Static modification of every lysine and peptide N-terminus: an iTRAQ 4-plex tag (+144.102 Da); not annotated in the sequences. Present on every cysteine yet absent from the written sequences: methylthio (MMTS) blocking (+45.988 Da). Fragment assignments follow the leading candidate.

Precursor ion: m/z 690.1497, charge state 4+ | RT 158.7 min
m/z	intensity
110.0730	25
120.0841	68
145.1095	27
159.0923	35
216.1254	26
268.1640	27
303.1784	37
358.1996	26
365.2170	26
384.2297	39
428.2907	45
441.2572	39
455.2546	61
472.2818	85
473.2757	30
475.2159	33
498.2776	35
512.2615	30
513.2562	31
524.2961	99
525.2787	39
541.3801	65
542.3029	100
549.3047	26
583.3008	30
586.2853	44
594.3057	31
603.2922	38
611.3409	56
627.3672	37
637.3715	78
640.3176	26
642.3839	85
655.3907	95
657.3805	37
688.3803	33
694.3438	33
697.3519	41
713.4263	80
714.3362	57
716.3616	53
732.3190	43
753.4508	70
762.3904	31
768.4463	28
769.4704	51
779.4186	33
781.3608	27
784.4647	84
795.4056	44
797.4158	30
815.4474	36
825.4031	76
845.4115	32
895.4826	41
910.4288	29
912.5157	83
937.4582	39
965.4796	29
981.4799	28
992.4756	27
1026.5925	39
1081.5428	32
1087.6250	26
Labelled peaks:
- 472.2818: y4
- 642.3839: y6
- 713.4263: y7
- 784.4647: y8
- 912.5157: y9
- 384.2297: b3
- 441.2572: b4
- 542.3029: b5
- 655.3907: b6
- 358.1996: y3-NH3
- 455.2546: y4-NH3
- 895.4826: y9-NH3
- 524.2961: b5-H2O
- 637.3715: b6-H2O
- 268.1640: internal PVA
- 365.2170: internal PPVA
- 159.0923: Imm-W
- 145.1095: tag ion
Top candidate: APAGTLLPPVATQQGWLQAAGIPVTR
Estimated probability: 0.90
Modifications: only the fixed ones
Calculated mass: 2756.5459 Da
Intensity explained: 39%
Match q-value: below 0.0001
Protein match: Protein translocase subunit SecD (secD, A0A2W1KC66)
Stretches of unproven order: A1-A3, L7-L17, G21-I22, P23-R26

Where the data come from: The analysed material came from Acidithiobacillus ferrooxidans ATCC 53993. The proteins underwent trypsin digestion. MS instrument: TripleTOF 5600.